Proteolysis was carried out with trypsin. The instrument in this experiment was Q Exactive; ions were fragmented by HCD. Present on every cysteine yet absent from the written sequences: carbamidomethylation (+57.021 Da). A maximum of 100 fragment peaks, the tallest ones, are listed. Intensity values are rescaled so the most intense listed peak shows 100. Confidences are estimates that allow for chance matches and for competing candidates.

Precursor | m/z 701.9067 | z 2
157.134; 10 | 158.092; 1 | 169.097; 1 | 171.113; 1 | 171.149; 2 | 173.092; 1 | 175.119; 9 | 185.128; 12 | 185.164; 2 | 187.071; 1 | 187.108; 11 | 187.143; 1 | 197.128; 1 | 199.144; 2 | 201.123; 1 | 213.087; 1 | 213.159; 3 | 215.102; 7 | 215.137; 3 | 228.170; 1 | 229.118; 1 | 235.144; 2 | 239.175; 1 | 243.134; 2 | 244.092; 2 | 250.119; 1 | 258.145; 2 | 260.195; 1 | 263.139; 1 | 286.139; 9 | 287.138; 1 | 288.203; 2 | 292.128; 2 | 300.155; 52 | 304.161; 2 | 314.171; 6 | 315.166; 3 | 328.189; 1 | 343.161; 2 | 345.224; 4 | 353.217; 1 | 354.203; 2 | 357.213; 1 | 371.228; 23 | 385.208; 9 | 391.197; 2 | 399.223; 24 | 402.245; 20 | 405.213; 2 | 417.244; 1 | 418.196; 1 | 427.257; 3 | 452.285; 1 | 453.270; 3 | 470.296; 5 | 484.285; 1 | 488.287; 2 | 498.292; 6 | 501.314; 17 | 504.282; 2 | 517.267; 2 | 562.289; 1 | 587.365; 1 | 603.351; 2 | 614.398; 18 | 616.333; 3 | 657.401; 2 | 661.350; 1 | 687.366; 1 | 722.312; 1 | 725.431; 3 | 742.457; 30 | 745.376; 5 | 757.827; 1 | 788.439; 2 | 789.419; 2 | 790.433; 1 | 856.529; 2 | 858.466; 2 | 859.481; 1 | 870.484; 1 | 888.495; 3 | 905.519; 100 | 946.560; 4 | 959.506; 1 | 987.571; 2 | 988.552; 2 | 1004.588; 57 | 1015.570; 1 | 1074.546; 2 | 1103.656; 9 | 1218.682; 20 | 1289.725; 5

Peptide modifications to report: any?
No modifications to list.

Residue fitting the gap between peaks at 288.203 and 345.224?
Gap 57.021: glycine (G), residue mass 57.021.

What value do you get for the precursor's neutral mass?
First m/z − 1.00728, then × 2: 1401.799 Da.

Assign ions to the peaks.
y8 at 905.519, y9 at 1004.588, b3 at 300.155, y7 at 742.457, b4 at 399.223, a4 at 371.228, y11 at 1218.682, y4 at 402.245, y6 at 614.398, y5 at 501.314, b2 at 185.128, DV-CO internal at 187.108, a2 at 157.134, ADVV internal at 385.208, y10 at 1103.656, y1 at 175.119, ADV internal at 286.139, DV internal at 215.102, DVV internal at 314.171, b5 at 498.292, a5 at 470.296, y12 at 1289.725, y3 at 345.224, LV internal at 213.159, y7-NH3 at 725.431, y8-NH3 at 888.495, YQL internal at 405.213, VYQL internal at 504.282, b7 at 789.419, YQ internal at 292.128, LV-CO internal at 185.164, VV internal at 199.144, VV-CO internal at 171.149, VYQ internal at 391.197, y2 at 288.203, VY-CO internal at 235.144, VY internal at 263.139, AD internal at 187.071, b6 at 661.350, GL internal at 171.113, y5-NH3 at 484.285, y1-NH3 at 158.092

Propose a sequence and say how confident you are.
1. LADVVYQLVGGLR [99%]

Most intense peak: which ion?
m/z 905.519 is labelled y8, which refers to the last 8 residues (YQLVGGLR), charge 1+.

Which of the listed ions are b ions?
b2, b3, b4, b5, b6 and b7.

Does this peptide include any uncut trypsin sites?
No missed cleavages.

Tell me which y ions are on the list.
y1, y2, y3, y4, y5, y6, y7, y8, y9, y10, y11 and y12.